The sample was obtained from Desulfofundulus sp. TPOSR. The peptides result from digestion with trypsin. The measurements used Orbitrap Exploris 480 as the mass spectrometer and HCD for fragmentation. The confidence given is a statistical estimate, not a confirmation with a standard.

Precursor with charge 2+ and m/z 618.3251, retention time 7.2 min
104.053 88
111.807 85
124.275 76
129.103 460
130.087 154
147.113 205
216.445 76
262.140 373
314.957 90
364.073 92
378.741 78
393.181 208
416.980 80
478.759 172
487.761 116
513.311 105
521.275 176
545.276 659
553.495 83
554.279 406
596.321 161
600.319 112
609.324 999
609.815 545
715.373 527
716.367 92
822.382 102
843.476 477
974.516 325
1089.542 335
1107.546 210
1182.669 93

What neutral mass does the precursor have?
1234.636 Da = 2 × (m/z − 1.00728).

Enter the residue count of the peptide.
11 residues long.

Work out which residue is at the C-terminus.
K, lysine.

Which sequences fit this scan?
TGRVVSDKMDK (very strong, 99%)

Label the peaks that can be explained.
609.324 precursor-H2O++ | 545.276 b10++ | 609.815 precursor-NH3++ | 715.373 b7+ | 843.476 b8+ | 129.103 y1-H2O+ | 262.140 y2+ | 1089.542 b10+ | 974.516 b9+ | 393.181 y3+ | 147.113 y1+ | 521.275 y4+ | 478.759 b9-H2O++ | 130.087 y1-NH3+ | 487.761 b9++ | 513.311 b5+ | 104.053 M immonium